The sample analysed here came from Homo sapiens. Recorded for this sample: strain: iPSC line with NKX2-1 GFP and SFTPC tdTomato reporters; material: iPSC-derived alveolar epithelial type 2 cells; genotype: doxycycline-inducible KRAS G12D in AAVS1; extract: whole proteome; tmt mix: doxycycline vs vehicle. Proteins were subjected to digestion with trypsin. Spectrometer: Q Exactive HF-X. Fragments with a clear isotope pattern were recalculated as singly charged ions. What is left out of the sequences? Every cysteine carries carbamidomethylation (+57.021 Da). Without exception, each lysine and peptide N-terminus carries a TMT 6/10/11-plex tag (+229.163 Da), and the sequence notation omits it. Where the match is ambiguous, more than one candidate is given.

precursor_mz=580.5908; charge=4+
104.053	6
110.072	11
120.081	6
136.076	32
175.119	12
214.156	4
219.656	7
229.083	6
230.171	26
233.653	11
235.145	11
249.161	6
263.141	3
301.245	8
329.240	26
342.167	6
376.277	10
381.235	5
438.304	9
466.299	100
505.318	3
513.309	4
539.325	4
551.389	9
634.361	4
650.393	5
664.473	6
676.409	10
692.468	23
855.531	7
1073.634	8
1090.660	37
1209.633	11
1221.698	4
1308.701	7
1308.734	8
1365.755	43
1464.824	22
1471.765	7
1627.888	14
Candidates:
#1 VHILYVGSMPLKNSFR [near certain]
Elemental formula: C102[13C]8H177N25[15N]2O25S; Calculated mass: 2318.3339 Da; Mass error: +0.1 ppm; Share of listed intensity explained: 82%; Bond coverage: 9 of 15; From protein: Exosome complex component CSL4 (EXOSC1, Q9Y3B2); Position in protein: 85-100; Protein's organism: Homo sapiens; Stretches of unproven order: P10-F15
Assigned peaks: imm M at 104.053, imm H at 110.072, imm F at 120.081, imm Y at 136.076, y1 at 175.119, cleaved tag at 230.171, b2++ at 233.653, internal YV-CO at 235.145, internal YV at 263.141, a1 at 301.245, b1 at 329.240, a2 at 438.304, b2 at 466.299, a3 at 551.389, a4 at 664.473, b4 at 692.468, b5 at 855.531, y7-NH3 at 1073.634, y7 at 1090.660, y8 at 1221.698, y9 at 1308.734, y10 at 1365.755, y11 at 1464.824, y12 at 1627.888